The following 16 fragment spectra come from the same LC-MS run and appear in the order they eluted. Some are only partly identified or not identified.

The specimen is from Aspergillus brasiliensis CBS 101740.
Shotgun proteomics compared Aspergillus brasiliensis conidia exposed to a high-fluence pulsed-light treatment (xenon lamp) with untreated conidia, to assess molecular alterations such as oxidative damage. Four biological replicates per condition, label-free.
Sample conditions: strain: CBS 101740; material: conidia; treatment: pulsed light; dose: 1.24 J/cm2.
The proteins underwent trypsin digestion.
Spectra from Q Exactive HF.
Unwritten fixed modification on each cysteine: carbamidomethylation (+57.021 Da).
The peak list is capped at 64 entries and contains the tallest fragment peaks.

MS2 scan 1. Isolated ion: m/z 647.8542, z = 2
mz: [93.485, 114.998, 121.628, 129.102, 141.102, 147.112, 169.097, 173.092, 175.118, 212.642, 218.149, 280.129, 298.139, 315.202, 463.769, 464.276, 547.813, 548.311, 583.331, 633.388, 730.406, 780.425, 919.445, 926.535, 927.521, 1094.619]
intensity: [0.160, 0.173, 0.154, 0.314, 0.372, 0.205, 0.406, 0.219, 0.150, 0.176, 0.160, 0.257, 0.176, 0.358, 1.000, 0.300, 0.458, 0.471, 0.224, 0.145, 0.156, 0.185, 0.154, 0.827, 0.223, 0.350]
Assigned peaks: 147.112 = y1+ +K, 218.149 = y2+ +A, 315.202 = y3+ +P, 730.406 = y7+, 926.535 = y9+ +PV, 463.769 = y9++, 1094.619 = y11+ +PA, 547.813 = y11++, 583.331 = y12++ +A, 298.139 = b3+ +EAP, 129.102 = y1-H2O+, 280.129 = b3-H2O+, 173.092 = a2+, 141.102 = internal-AP-CO, 169.097 = internal-AP, 548.311 = y11++ iso1
Sequences that fit:
- EAPAPVKESAPAK, probability 0.99
Theoretical neutral mass: 1293.6929 Da | Precursor mass error: +0.8 ppm | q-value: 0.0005 | Protein match: NTF2 domain-containing protein (ASPBRDRAFT_130826, A0A1L9UCL0) | Protein's organism: Aspergillus brasiliensis

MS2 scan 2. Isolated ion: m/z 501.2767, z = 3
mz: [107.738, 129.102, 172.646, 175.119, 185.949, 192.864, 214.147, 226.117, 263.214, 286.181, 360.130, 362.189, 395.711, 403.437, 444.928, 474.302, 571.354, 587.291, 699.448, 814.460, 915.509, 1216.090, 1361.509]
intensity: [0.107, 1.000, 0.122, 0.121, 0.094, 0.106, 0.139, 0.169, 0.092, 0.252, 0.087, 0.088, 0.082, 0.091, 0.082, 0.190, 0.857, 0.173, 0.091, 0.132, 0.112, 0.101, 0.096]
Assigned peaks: 175.119 = y1+ +R, 474.302 = y4+ +SVI, 571.354 = y5+ +P, 286.181 = y5++, 699.448 = y6+ +K, 587.291 = b5+, 360.130 = internal-CQA
Sequences that fit:
- KCQAVTDKPSVIR, probability 0.90
Theoretical neutral mass: 1500.8082 Da | Precursor mass error: +0.0 ppm | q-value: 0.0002 | Protein match: Transketolase (ASPBRDRAFT_194499, A0A1L9UPI5) | Protein's organism: Aspergillus brasiliensis

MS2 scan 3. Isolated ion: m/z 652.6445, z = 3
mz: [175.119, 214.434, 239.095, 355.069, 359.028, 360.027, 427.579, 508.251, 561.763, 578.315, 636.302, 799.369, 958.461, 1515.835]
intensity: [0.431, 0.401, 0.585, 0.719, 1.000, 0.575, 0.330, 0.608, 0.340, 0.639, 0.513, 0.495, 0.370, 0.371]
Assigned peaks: 175.119 = y1+ +R, 508.251 = y4+ +FAD, 636.302 = y5+ +Q, 799.369 = y6+ +Y, 958.461 = b8+
Sequences that fit:
- AKERQETDAQYQFADR, probability 0.90
Theoretical neutral mass: 1954.9133 Da | Precursor mass error: -0.8 ppm | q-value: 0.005 | Protein match: Eisosome protein 1 (ASPBRDRAFT_45014, A0A1L9UGF9) | Protein's organism: Aspergillus brasiliensis

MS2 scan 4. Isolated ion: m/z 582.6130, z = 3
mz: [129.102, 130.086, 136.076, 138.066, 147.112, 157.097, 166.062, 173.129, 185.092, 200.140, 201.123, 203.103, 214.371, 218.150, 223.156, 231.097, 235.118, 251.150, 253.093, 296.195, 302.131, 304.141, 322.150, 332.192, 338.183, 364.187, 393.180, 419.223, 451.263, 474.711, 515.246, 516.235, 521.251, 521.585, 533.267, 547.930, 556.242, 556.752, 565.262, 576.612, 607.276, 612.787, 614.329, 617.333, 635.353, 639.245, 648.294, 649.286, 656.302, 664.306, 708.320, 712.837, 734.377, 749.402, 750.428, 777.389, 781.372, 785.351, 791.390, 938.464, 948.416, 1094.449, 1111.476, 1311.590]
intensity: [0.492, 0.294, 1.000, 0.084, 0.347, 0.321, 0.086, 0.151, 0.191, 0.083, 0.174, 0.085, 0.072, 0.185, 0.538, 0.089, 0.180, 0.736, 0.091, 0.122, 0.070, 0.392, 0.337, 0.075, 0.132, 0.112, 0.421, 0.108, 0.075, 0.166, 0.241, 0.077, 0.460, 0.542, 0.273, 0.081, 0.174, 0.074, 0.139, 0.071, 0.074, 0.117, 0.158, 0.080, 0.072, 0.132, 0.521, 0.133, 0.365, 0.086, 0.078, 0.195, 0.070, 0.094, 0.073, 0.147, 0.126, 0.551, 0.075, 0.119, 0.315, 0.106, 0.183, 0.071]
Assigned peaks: 147.112 = y1+ +K, 218.150 = y2+ +A, 332.192 = y3+ +N, 419.223 = y4+ +S, 533.267 = y5+ +N, 648.294 = y6+ +D, 785.351 = y7+ +H, 393.180 = y7++, 948.416 = y8+ +Y, 474.711 = y8++, 1111.476 = y9+ +Y, 556.242 = y9++, 612.787 = y10++ +L, 1311.590 = y11+ +S, 656.302 = y11++, 712.837 = y12++ +L, 781.372 = y13++ +H, 521.251 = y13+++, 185.092 = b2+ +SP, 322.150 = b3+ +H, 635.353 = b6+ +LSL, 664.306 = b11++, 129.102 = y1-H2O+, 130.086 = y1-NH3+, 200.140 = y2-H2O+, 201.123 = y2-NH3+, 516.235 = y5-NH3+, 1094.449 = y9-NH3+, 304.141 = b3-H2O+, 617.333 = b6-H2O+, 157.097 = a2+, 576.612 = parent-H2O+++, 223.156 = internal-HL-CO, 235.118 = internal-PH, 251.150 = internal-HL, 253.093 = internal-HD, 338.183 = internal-HLS, 364.187 = internal-SLY, 451.263 = internal-HLSL, 136.076 = imm(Y), 521.585 = y13+++ iso1
Sequences that fit:
- SPHLSLYYHDNSNAK, probability 0.99
Theoretical neutral mass: 1744.8169 Da | Precursor mass error: +0.2 ppm | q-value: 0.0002 | Protein match: LTD domain-containing protein (ASPBRDRAFT_61553, A0A1L9V2F2) | Protein's organism: Aspergillus brasiliensis

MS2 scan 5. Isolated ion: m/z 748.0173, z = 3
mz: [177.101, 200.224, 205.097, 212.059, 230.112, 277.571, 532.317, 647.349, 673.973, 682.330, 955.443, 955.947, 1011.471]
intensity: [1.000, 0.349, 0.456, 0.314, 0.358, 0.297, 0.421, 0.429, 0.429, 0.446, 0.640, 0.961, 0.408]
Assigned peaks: 532.317 = y4+, 647.349 = y5+ +D, 682.330 = y12++, 955.443 = y17++, 205.097 = b2+ +GF, 177.101 = a2+, 230.112 = internal-QT, 955.947 = y17++ iso1
Sequences that fit:
- GFQTDDSKSGPQEAFDKTQR, probability 0.90
Theoretical neutral mass: 2241.0298 Da | Precursor mass error: +0.1 ppm | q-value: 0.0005 | Protein match: Chaperone/heat shock protein Hsp12 (ASPBRDRAFT_40835, A0A1L9UNC0) | Protein's organism: Aspergillus brasiliensis

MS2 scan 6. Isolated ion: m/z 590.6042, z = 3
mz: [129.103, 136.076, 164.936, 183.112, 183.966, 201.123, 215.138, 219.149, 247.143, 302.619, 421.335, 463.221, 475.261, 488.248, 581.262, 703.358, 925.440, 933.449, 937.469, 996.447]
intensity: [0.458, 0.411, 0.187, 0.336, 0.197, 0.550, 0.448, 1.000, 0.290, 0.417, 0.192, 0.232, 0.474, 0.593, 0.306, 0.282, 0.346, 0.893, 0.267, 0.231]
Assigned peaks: 488.248 = y4+, 925.440 = y8+, 463.221 = y8++, 996.447 = y9+ +A, 201.123 = a2+, 136.076 = imm(Y)
Sequences that fit:
- EVGGNGPYAGGWHPESR, probability 0.60

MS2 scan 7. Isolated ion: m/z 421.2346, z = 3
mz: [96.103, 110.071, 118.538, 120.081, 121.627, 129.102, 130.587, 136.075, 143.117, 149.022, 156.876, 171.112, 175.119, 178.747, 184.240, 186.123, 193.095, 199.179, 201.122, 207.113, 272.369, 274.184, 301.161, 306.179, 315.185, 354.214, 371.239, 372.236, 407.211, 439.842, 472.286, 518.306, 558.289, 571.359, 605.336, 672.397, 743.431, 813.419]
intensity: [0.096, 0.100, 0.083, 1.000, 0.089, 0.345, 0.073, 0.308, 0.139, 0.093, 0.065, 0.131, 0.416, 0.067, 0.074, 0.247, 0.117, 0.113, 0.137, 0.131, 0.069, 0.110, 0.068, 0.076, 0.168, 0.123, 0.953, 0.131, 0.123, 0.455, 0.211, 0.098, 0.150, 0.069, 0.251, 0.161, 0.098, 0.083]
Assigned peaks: 175.119 = y1+ +R, 274.184 = y2+ +V, 371.239 = y3+ +P, 186.123 = y3++, 518.306 = y4+ +F, 605.336 = y5+ +S, 558.289 = b6+, 354.214 = y3-NH3+, 201.122 = internal-SI, 120.081 = imm(F)
Sequences that fit:
- GSIKDGVSFPVR, probability 0.99
Theoretical neutral mass: 1260.6826 Da | Precursor mass error: -0.5 ppm | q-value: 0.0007 | Protein match: Pathogenesis associated protein Cap20 (ASPBRDRAFT_44872, A0A1L9UG54) | Protein's organism: Aspergillus brasiliensis

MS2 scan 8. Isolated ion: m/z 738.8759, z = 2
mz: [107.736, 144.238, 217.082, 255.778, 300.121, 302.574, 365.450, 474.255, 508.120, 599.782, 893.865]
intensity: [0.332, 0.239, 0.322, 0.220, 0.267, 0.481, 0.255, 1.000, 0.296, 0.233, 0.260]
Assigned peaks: 474.255 = y4+, 217.082 = b2+ +SE, 300.121 = b3-H2O+
Sequences that fit:
- SETVSDATVIPTEK, probability 0.60

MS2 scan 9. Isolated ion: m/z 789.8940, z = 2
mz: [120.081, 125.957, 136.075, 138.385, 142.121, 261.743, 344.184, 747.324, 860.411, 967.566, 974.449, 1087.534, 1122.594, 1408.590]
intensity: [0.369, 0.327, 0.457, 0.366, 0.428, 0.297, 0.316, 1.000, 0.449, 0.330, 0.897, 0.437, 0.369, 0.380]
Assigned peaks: 747.324 = y7+, 860.411 = y8+ +L, 974.449 = y9+ +N, 1087.534 = y10+ +L, 136.075 = imm(Y)
Sequences that fit:
- ITYNLNLSSPDDAR, probability 0.90
Theoretical neutral mass: 1577.7686 Da | Precursor mass error: +3.1 ppm | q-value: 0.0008 | Protein match: CENP-V/GFA domain-containing protein (ASPBRDRAFT_116208, A0A1L9UY48) | Protein's organism: Aspergillus brasiliensis

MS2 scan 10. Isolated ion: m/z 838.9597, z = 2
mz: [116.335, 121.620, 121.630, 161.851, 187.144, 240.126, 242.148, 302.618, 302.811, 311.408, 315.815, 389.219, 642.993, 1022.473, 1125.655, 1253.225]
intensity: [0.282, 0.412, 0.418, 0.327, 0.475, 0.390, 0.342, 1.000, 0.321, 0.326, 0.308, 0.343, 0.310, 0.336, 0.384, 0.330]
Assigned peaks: 1125.655 = y11+, 242.148 = b2+ +QL, 389.219 = b3+ +F
Sequences that fit:
- QLFYSSTHVIGVGIR, probability 0.60

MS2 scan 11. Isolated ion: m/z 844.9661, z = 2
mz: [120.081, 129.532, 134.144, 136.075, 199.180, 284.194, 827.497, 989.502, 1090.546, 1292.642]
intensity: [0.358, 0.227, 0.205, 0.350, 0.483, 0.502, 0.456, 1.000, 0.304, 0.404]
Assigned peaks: 989.502 = y9+, 1090.546 = y10+ +T, 1292.642 = y12+ +TT, 284.194 = b3+ +LLG, 199.180 = a2+, 120.081 = imm(F)
Sequences that fit:
- LLGLTTTPNGIEFQGK, probability 0.90
Theoretical neutral mass: 1687.9145 Da | Precursor mass error: +1.9 ppm | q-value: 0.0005 | Protein match: Trehalose-6-phosphate synthase (ASPBRDRAFT_121891, A0A1L9UNK1) | Protein's organism: Aspergillus brasiliensis

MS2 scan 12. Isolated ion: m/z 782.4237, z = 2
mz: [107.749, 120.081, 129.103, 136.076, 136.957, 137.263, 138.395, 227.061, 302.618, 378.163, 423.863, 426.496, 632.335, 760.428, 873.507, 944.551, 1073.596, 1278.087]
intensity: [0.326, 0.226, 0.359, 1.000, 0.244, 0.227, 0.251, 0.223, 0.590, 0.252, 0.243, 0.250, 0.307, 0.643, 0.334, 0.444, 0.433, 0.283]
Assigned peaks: 632.335 = y6+, 760.428 = y7+ +K, 873.507 = y8+ +L, 944.551 = y9+ +A, 1073.596 = y10+ +E, 378.163 = b3+ +VDY, 136.076 = imm(Y)
Sequences that fit:
- VDYLEALKEAVGTR, probability 0.90
Theoretical neutral mass: 1562.8304 Da | Precursor mass error: +1.5 ppm | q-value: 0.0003 | Protein match: Peptidase metallopeptidase domain-containing protein (ASPBRDRAFT_36076, A0A1L9UZ32) | Protein's organism: Aspergillus brasiliensis

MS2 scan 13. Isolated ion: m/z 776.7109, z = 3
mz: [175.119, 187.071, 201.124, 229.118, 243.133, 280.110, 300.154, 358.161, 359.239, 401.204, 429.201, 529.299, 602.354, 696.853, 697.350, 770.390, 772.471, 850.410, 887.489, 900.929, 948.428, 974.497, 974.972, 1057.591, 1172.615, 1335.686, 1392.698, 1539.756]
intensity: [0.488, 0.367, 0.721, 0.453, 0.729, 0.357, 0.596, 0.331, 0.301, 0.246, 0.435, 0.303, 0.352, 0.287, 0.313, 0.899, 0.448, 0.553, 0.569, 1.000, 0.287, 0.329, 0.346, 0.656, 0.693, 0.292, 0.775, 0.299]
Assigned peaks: 175.119 = y1+ +R, 359.239 = y3+ +AL, 602.354 = y5+ +KD, 772.471 = y7+ +AV, 887.489 = y8+ +D, 1057.591 = y10+ +GI, 529.299 = y10++, 1172.615 = y11+ +D, 1335.686 = y12+ +Y, 1392.698 = y13+ +G, 696.853 = y13++, 1539.756 = y14+ +F, 770.390 = y14++, 850.410 = y15++ +C, 900.929 = y16++ +T, 187.071 = b2+ +AD, 300.154 = b3+ +I, 429.201 = b4+ +E, 401.204 = a4+, 201.124 = internal-VT, 229.118 = internal-DI, 243.133 = internal-IE, 358.161 = internal-DIE, 697.350 = y13++ iso1
Sequences that fit:
- ADIEVTCFGYDGIDAVKDALR, probability 0.99
Theoretical neutral mass: 2327.1104 Da | Precursor mass error: +0.2 ppm | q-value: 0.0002 | Protein match: Eukaryotic translation initiation factor 2 subunit alpha (ASPBRDRAFT_38217, A0A1L9UW80) | Protein's organism: Aspergillus brasiliensis

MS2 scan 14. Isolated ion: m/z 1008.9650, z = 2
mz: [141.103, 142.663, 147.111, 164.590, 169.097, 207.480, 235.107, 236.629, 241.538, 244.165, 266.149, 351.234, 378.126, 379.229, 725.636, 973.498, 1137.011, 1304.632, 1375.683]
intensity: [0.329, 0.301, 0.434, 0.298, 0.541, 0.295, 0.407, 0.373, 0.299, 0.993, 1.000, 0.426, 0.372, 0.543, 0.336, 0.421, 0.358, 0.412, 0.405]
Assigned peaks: 147.111 = y1+ +K, 1304.632 = y11+, 1375.683 = y12+ +A, 378.126 = b3+ +DFD, 235.107 = a2+
Sequences that fit:
- DFDYTAAFNSLDYYALK, probability 0.90
Theoretical neutral mass: 2015.9153 Da | Precursor mass error: +0.1 ppm | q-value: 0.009 | Protein match: Catalase-peroxidase (katG, A0A1L9UU10) | Protein's organism: Aspergillus brasiliensis

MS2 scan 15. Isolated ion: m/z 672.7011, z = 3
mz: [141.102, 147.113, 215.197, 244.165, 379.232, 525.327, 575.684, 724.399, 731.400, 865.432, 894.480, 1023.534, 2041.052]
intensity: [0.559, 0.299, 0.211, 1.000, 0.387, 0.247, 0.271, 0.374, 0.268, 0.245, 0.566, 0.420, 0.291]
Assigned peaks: 147.113 = y1+ +K, 244.165 = y2+ +P, 731.400 = y6+, 894.480 = y7+ +Y, 379.232 = b4+, 724.399 = b7+ +PFT, 1023.534 = b10+ +IAD, 141.102 = a2+
Sequences that fit:
- APPLPFTIADVYLM[+15.9949]NIPK, probability 0.90
Theoretical neutral mass: 2015.0802 Da | Precursor mass error: +0.6 ppm | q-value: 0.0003 | Protein match: Uncharacterized protein (ASPBRDRAFT_201675, A0A1L9U1N3) | Protein's organism: Aspergillus brasiliensis

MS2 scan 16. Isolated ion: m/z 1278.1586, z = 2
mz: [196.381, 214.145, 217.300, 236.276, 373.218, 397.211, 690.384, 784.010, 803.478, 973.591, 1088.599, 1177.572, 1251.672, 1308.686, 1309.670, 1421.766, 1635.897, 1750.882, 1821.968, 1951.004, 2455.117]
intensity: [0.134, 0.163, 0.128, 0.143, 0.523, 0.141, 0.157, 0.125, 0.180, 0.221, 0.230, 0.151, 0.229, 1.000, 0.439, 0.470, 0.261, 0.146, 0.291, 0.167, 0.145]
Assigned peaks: 373.218 = y3+ +PTR, 690.384 = y6+ +FGI, 803.478 = y7+ +L, 973.591 = y9+ +AV, 1088.599 = y10+ +D, 1251.672 = y11+ +Y, 1308.686 = y12+ +G, 1421.766 = y13+ +L, 1635.897 = y15+ +TL, 1821.968 = y17+ +AD, 1951.004 = y18+ +E
Sequences that fit:
- SSYPVAEADTLLGYDAVLFGIPTR, probability 0.90
Theoretical neutral mass: 2554.2955 Da | Precursor mass error: +2.8 ppm | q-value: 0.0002 | Protein match: Flavodoxin-like domain-containing protein (ASPBRDRAFT_40184, A0A1L9UTN1) | Protein's organism: Aspergillus brasiliensis